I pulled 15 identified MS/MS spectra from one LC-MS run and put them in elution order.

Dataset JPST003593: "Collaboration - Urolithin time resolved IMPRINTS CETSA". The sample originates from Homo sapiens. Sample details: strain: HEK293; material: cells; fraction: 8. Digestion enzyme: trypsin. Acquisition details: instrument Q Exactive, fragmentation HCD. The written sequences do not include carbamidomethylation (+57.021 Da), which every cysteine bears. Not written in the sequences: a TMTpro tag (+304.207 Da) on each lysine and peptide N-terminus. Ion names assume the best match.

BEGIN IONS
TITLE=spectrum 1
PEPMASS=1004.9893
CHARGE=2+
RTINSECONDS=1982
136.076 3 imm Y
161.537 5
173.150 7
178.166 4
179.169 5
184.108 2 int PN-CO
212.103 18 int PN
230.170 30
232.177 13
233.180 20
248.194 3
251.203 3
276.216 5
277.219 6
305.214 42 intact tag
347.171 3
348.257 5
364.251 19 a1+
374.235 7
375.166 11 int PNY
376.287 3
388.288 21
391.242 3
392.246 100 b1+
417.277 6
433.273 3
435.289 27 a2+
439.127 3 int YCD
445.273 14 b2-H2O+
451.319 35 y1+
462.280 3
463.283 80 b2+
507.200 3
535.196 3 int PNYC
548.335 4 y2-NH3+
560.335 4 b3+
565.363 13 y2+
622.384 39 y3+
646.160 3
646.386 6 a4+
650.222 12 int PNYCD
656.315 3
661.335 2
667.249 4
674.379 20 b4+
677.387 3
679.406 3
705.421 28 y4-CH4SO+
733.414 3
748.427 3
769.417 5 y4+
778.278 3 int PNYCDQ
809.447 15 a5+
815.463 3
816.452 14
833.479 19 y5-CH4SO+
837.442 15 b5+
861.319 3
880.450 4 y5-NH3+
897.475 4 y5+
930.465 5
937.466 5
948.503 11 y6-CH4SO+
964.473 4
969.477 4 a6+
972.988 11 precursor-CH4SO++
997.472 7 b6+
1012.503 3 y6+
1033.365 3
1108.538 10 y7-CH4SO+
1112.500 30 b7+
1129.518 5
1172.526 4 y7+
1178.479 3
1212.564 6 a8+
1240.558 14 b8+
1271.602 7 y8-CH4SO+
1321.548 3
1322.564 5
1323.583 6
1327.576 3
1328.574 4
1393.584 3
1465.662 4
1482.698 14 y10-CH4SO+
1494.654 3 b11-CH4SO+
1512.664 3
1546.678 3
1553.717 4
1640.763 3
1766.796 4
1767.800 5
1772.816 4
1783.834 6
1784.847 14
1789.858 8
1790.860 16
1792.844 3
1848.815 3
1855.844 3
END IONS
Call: SAPNYCDQM(+15.99)GNK - 99%
Elemental formula: C71[13C]14H135N19[15N]4O28S2
Monoisotopic mass: 2007.9639 Da
Bond coverage: 11 of 11
Organism: Homo sapiens
Observed mass: 2007.964 Da
Termini: one end was not made by the enzyme

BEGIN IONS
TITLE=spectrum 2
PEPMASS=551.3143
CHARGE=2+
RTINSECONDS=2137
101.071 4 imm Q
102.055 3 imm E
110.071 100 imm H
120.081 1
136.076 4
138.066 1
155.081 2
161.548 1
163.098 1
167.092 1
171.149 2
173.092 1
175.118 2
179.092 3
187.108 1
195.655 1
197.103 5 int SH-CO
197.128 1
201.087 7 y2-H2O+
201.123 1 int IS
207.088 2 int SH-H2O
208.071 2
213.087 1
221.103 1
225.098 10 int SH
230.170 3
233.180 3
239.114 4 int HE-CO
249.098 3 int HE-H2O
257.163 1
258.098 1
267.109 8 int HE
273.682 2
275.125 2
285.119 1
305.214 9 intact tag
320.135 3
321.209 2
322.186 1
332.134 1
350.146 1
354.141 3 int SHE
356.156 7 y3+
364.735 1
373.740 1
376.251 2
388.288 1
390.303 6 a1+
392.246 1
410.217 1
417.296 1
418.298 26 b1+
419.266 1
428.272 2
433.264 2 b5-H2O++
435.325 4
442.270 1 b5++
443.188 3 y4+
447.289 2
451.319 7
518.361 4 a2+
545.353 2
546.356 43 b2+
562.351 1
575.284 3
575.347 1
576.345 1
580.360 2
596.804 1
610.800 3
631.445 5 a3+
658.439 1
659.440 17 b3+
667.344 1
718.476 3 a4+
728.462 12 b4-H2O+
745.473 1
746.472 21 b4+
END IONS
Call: LQISHEA - 90%
Elemental formula: C42[13C]7H81N11[15N]2O15
Monoisotopic mass: 1100.6151 Da
Bond coverage: 5 of 6
Organism: Homo sapiens
Observed mass: 1100.614 Da
Termini: one end was not made by the enzyme

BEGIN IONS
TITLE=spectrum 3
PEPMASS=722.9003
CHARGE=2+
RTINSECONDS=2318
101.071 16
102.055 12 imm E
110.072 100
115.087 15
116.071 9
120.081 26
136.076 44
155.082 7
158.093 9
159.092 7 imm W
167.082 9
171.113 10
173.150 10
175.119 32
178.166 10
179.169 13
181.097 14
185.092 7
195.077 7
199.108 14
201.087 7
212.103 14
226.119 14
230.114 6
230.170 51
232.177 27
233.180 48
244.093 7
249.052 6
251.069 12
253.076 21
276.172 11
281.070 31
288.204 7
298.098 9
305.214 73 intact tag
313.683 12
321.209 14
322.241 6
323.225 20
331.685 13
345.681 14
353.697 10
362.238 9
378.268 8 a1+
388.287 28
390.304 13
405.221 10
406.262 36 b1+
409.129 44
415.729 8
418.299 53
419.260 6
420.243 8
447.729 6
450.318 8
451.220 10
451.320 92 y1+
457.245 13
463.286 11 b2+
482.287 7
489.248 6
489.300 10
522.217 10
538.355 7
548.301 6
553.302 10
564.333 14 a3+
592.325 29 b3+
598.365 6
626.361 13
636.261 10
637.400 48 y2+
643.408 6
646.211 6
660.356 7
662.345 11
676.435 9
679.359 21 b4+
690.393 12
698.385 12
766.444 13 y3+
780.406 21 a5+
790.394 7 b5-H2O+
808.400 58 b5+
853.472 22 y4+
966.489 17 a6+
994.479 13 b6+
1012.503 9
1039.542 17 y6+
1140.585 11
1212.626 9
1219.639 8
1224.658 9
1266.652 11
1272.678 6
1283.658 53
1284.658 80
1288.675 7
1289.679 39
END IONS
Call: TGESEWK - 99%
Elemental formula: C52[13C]14H103N11[15N]4O20
Monoisotopic mass: 1443.7855 Da
Bond coverage: 6 of 6
Organism: Homo sapiens
Observed mass: 1443.786 Da
Termini: one end was not made by the enzyme

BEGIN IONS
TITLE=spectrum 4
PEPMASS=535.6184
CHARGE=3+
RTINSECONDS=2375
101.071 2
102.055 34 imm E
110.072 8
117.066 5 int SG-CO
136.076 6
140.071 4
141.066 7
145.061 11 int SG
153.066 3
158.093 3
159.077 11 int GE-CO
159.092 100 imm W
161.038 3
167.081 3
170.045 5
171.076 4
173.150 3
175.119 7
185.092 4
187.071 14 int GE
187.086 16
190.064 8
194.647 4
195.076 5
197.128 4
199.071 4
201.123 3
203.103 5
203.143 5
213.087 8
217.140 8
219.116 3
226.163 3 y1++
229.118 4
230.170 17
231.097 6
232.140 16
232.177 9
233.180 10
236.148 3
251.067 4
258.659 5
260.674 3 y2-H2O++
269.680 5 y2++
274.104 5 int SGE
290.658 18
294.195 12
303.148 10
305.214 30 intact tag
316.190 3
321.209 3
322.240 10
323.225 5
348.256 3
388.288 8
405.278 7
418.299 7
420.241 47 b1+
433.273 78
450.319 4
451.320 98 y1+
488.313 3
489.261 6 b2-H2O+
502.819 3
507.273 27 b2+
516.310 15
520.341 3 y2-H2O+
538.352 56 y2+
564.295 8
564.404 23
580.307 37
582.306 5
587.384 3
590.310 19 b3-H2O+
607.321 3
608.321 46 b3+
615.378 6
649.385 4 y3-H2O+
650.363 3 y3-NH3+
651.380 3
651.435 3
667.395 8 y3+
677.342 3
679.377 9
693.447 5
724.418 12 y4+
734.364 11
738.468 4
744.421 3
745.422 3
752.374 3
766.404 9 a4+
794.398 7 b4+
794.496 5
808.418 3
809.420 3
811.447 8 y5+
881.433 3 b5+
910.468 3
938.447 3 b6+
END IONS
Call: N(+0.98)STWSGESK - 99%
Elemental formula: C57[13C]14H111N13[15N]4O24
Monoisotopic mass: 1603.8339 Da
Bond coverage: 8 of 8
Organism: Homo sapiens
Observed mass: 1603.833 Da

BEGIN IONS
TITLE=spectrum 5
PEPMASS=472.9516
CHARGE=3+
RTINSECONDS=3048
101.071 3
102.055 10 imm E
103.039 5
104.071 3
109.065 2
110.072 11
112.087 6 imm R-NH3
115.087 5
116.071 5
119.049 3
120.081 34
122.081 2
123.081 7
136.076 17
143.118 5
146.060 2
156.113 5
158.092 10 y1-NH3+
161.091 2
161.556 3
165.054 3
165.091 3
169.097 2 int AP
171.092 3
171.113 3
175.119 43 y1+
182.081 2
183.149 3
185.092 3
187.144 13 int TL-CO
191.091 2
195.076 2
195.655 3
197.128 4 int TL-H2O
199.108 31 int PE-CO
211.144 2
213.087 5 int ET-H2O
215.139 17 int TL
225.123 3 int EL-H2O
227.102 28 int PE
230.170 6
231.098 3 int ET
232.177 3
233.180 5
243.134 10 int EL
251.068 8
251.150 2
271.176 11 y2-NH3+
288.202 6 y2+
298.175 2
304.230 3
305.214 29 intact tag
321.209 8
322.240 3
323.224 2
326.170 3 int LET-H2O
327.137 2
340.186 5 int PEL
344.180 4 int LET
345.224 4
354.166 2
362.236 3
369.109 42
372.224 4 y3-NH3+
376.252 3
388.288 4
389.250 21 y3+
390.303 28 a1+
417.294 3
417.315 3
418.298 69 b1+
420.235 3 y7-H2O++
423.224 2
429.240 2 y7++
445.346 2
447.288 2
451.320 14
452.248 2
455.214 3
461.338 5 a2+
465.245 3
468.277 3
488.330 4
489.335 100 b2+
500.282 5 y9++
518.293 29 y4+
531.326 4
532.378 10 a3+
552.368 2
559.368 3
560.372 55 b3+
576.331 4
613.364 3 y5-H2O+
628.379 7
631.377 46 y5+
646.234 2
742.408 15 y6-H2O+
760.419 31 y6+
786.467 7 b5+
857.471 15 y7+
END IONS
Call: IAAPELETLR - 99%
Elemental formula: C57[13C]7H110N14[15N]2O19
Monoisotopic mass: 1415.8309 Da
Bond coverage: 9 of 9
Organism: Homo sapiens
Observed mass: 1415.833 Da
Termini: one end was not made by the enzyme

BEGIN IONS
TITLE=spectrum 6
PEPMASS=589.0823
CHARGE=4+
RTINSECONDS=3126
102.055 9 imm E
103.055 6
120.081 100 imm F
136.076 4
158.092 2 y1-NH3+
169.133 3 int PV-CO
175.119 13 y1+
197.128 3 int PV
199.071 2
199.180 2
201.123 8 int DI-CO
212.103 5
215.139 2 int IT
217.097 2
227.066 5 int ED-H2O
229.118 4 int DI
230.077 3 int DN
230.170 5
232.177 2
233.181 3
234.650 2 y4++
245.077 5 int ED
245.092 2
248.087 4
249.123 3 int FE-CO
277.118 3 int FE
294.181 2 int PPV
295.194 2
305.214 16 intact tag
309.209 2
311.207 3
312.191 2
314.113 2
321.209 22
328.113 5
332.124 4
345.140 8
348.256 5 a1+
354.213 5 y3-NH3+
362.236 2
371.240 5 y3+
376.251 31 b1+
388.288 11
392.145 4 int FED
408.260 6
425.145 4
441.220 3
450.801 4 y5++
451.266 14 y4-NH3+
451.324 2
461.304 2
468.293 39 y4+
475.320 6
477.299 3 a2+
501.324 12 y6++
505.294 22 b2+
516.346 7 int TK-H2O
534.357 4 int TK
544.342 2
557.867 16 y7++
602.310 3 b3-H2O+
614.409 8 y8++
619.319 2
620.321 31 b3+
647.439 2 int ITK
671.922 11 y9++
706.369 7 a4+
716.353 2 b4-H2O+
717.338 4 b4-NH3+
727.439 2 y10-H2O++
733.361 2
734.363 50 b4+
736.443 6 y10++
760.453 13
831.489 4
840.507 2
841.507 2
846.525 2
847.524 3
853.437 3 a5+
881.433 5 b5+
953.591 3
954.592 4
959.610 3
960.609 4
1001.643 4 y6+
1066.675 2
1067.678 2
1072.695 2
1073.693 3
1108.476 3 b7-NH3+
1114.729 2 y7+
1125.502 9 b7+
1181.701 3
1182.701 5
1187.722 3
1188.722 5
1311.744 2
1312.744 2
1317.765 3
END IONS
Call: AEDNFEDIITKPPVR via the M+1 peak - 99%
Elemental formula: C93[13C]14H172N22[15N]4O32
Monoisotopic mass: 2351.2982 Da
Bond coverage: 13 of 14
Organism: Homo sapiens
Observed mass: 2352.300 Da (M+1 peak)

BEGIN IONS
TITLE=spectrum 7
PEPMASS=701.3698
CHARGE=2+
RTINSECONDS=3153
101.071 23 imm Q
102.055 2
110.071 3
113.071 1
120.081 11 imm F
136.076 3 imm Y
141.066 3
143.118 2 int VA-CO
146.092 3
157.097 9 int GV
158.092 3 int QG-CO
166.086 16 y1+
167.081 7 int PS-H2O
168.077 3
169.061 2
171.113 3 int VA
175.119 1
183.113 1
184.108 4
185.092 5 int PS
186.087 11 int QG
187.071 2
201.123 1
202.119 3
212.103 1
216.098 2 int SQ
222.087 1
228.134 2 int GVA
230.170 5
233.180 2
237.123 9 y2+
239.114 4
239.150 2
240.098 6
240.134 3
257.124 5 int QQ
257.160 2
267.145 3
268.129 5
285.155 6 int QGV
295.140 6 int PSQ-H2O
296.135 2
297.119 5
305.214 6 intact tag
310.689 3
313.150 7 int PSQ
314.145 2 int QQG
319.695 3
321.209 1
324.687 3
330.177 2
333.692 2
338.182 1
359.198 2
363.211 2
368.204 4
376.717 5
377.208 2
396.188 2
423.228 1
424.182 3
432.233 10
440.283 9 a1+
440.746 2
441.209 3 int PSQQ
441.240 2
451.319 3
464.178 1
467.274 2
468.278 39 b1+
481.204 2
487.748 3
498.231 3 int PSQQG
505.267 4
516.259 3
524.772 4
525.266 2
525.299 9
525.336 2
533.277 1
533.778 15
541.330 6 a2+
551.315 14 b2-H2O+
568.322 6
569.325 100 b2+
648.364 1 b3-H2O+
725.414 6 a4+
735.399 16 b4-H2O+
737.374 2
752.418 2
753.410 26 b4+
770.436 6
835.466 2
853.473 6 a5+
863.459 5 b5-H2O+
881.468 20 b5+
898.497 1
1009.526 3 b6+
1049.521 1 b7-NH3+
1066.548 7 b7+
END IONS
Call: YTPSQQGVAF - 99%
Elemental formula: C58[13C]7H97N13[15N]2O19
Monoisotopic mass: 1400.7261 Da
Bond coverage: 8 of 9
Organism: Homo sapiens
Observed mass: 1400.725 Da
Termini: one end was not made by the enzyme

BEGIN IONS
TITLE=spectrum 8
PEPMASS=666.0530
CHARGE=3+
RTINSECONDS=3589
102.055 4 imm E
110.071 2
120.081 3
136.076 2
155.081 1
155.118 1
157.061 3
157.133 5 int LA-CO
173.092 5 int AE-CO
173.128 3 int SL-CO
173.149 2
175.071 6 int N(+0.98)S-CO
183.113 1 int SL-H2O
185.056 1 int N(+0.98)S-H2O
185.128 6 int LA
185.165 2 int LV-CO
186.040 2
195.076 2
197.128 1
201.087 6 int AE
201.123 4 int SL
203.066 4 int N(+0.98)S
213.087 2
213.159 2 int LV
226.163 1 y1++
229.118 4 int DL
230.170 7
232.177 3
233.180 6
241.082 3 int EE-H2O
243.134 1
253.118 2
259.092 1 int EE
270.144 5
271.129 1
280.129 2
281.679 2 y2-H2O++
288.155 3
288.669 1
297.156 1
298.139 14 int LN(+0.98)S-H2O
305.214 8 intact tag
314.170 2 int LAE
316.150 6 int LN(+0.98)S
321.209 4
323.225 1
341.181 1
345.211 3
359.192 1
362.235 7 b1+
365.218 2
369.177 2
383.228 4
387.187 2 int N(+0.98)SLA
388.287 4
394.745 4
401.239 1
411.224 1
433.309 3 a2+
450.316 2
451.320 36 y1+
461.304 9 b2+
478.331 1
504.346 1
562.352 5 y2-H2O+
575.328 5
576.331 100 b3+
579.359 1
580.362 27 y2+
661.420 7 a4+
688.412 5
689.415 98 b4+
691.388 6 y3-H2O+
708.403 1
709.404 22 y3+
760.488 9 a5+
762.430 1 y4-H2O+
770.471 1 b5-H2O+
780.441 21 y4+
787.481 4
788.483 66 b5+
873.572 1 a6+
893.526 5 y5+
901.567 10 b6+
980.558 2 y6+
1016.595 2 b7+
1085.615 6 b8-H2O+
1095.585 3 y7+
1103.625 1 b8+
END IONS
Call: GVDLVLN(+0.98)SLAEEK - 99%
Elemental formula: C76[13C]14H152N16[15N]4O29
Monoisotopic mass: 1995.1385 Da
Bond coverage: 12 of 12
Organism: Homo sapiens
Observed mass: 1995.137 Da

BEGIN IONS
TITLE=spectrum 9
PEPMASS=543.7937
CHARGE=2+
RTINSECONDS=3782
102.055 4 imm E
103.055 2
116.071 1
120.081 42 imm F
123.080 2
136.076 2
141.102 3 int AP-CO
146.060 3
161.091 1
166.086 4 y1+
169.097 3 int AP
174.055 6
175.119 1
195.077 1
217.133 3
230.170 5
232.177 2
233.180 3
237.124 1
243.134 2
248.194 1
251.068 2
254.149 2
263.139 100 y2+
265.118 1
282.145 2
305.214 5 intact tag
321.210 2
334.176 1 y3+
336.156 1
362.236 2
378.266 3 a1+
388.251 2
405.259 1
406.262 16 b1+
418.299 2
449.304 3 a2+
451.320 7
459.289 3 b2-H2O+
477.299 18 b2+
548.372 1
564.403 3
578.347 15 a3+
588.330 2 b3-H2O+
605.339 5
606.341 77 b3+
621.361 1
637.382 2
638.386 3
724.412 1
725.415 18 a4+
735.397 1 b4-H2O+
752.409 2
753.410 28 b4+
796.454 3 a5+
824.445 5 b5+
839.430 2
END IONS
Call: TAEFAPF - 99%
Elemental formula: C46[13C]7H76N8[15N]2O14
Monoisotopic mass: 1085.5718 Da
Bond coverage: 6 of 6
Organism: Homo sapiens
Observed mass: 1085.573 Da
Termini: one end was not made by the enzyme

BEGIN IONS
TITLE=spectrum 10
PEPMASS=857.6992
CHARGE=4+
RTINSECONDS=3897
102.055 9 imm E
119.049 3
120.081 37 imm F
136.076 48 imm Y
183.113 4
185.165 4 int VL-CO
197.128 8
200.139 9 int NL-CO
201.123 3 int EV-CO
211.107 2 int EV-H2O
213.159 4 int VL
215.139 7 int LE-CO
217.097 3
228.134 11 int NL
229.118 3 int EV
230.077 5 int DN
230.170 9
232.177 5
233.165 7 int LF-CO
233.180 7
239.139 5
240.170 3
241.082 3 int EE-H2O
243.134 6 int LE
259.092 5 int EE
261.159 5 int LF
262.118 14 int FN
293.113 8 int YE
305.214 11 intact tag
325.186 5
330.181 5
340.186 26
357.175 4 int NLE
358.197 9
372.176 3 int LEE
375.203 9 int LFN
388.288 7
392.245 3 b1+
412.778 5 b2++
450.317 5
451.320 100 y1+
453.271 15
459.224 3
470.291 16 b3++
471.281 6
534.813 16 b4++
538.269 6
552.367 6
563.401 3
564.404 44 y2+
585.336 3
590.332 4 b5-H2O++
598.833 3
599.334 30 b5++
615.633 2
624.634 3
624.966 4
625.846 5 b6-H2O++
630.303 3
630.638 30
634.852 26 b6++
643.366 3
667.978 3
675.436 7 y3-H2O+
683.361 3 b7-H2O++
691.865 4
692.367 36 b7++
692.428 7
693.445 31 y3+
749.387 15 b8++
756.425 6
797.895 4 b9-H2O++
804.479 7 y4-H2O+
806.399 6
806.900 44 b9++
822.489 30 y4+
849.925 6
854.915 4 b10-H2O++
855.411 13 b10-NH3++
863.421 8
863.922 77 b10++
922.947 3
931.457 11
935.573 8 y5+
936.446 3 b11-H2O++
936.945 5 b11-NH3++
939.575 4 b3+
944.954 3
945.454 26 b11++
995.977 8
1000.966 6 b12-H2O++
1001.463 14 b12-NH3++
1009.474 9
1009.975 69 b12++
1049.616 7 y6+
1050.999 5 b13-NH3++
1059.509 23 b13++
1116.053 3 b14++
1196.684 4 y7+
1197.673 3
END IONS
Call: SKDEEADNDNYEVLFNLEELK via the M+1 peak - 99%
Elemental formula: C132[13C]21H239N29[15N]6O52
Monoisotopic mass: 3425.7660 Da
Bond coverage: 20 of 20
Organism: Homo sapiens
Observed mass: 3426.768 Da (M+1 peak)

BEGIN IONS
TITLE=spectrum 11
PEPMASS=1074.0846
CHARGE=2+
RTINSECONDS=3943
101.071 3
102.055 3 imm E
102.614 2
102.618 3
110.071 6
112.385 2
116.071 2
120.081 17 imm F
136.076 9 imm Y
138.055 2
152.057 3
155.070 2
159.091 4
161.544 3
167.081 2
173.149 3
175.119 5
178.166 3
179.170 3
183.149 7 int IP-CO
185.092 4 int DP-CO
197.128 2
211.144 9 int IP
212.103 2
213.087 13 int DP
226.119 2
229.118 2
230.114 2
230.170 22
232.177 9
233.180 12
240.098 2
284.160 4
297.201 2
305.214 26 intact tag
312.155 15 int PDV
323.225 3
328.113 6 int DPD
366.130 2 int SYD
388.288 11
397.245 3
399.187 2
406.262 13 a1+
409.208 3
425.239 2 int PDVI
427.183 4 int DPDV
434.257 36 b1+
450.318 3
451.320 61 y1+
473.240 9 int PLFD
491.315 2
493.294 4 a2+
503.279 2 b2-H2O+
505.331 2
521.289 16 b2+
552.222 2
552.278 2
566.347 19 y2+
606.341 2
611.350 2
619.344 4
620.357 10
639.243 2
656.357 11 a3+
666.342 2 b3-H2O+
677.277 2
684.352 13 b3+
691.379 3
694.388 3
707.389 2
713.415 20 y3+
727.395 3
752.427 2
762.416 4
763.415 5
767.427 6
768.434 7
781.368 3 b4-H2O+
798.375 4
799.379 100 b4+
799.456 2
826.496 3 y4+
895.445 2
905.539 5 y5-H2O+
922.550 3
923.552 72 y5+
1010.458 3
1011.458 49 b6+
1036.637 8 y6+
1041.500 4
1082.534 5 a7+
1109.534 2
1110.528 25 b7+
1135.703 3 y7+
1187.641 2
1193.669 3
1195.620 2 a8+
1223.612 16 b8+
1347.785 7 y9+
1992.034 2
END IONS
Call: ESYDPDVIPLFDK via the M+1 peak - 99%
Elemental formula: C87[13C]14H154N16[15N]4O30
Monoisotopic mass: 2145.1491 Da
Bond coverage: 11 of 12
Organism: Homo sapiens
Observed mass: 2146.155 Da (M+1 peak)

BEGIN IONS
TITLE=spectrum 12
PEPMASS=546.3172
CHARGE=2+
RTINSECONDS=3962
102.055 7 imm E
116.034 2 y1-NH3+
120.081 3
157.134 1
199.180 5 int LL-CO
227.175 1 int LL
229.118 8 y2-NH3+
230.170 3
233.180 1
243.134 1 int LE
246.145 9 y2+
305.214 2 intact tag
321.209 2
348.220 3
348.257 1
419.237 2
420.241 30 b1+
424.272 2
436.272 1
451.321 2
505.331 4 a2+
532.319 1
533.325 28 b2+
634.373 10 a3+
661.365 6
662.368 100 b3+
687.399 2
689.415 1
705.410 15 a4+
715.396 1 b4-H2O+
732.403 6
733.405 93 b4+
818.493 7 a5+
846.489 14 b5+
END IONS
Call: DLEALLN - 95%
Elemental formula: C42[13C]7H83N9[15N]2O16
Monoisotopic mass: 1090.6195 Da
Bond coverage: 5 of 6
Organism: Homo sapiens
Observed mass: 1090.620 Da
Termini: one end was not made by the enzyme

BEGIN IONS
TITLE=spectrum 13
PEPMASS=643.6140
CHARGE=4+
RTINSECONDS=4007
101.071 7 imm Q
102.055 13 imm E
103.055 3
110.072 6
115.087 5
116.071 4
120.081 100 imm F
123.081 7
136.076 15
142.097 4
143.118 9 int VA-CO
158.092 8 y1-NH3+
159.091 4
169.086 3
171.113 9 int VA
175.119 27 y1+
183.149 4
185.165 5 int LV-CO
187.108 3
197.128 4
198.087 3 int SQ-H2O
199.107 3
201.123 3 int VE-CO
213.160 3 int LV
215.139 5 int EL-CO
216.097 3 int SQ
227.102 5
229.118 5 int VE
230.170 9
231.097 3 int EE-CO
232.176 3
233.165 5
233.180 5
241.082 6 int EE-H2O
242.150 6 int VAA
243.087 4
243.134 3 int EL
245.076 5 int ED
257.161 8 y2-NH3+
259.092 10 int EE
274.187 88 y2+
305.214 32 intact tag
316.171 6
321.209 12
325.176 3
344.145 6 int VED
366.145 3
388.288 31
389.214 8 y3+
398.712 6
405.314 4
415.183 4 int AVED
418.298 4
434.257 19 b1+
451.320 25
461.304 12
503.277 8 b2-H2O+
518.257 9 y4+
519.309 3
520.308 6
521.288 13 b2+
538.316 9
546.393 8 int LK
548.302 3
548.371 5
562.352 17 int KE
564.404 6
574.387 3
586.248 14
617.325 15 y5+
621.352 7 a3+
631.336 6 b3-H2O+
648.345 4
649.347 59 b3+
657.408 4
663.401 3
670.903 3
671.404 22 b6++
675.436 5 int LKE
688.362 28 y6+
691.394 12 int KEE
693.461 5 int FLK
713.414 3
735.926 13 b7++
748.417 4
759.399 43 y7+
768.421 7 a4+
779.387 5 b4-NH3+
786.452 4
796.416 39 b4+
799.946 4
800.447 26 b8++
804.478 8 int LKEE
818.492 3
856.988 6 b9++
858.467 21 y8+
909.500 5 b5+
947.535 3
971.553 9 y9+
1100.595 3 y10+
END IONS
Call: ESQFLKEELVAAVEDVR via the M+1 peak - 99%
Elemental formula: C102[13C]14H190N24[15N]4O36
Monoisotopic mass: 2569.4249 Da
Bond coverage: 16 of 16
Organism: Homo sapiens
Observed mass: 2570.427 Da (M+1 peak)

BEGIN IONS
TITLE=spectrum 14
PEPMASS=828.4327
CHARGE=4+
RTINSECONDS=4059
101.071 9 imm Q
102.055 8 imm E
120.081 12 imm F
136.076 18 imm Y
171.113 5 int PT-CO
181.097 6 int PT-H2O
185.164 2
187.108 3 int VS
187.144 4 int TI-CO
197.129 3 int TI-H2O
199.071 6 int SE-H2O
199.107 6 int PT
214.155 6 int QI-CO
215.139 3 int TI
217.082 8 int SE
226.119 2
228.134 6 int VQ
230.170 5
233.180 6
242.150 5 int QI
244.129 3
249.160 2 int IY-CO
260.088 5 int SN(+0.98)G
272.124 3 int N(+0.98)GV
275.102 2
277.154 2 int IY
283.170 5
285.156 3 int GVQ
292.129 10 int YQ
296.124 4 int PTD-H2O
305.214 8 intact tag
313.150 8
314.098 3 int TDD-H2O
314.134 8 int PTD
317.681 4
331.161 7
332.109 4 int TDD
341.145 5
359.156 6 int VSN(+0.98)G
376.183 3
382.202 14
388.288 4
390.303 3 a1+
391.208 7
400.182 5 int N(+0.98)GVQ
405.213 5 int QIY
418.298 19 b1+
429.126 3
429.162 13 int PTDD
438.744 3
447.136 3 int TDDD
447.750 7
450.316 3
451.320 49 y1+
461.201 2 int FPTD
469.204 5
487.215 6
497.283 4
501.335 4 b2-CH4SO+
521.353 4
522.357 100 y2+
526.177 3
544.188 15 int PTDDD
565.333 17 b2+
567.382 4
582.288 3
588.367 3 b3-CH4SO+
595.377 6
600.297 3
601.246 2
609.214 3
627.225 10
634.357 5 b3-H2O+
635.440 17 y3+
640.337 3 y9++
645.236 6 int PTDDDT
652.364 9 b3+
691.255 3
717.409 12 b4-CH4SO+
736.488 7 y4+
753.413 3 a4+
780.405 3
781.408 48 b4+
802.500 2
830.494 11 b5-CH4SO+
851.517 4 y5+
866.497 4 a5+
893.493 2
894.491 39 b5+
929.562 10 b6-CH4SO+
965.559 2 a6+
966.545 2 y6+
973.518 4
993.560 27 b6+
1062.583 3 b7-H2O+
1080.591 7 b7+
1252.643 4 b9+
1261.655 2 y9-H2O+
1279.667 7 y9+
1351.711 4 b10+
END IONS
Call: LM(+15.99)SELVSN(+0.98)GVQIYQFPTDDDTIAK via the M+1 peak - 90%
Elemental formula: C134[13C]14H235N29[15N]4O49S
Monoisotopic mass: 3308.6983 Da
Bond coverage: 16 of 23
Organism: Homo sapiens
Observed mass: 3309.702 Da (M+1 peak)

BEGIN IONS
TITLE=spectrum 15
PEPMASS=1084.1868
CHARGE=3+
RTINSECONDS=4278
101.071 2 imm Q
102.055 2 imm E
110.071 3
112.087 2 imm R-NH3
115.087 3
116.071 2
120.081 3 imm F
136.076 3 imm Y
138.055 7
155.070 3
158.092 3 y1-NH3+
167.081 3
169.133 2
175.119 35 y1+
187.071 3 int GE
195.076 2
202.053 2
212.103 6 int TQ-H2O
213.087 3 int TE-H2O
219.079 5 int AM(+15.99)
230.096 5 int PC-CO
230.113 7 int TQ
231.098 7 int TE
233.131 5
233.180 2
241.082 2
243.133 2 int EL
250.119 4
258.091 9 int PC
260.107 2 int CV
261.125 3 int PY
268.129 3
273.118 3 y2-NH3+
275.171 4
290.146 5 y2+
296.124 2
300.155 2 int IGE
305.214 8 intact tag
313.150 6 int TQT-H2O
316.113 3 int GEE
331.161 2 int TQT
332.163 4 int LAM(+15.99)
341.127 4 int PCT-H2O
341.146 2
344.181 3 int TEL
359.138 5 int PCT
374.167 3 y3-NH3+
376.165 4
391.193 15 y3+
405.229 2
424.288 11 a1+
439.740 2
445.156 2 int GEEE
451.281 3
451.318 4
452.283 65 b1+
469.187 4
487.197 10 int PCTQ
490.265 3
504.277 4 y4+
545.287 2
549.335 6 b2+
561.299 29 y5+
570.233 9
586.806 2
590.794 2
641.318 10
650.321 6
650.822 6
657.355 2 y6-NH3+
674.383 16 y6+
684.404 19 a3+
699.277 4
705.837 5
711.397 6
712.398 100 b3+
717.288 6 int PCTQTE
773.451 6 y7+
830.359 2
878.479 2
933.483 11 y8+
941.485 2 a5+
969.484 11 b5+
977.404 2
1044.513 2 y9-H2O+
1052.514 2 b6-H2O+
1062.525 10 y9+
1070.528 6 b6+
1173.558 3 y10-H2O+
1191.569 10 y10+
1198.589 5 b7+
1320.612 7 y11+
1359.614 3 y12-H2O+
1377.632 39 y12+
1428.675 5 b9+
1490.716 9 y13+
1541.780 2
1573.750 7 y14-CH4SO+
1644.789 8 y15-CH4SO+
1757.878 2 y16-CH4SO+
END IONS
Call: FPYPCTQTELAM(+15.99)IGEEECVLGLTDR via the M+1 peak - 99%
Elemental formula: C134[13C]7H222N32[15N]2O47S3
Monoisotopic mass: 3248.5364 Da
Bond coverage: 20 of 24
Organism: Homo sapiens
Observed mass: 3249.539 Da (M+1 peak)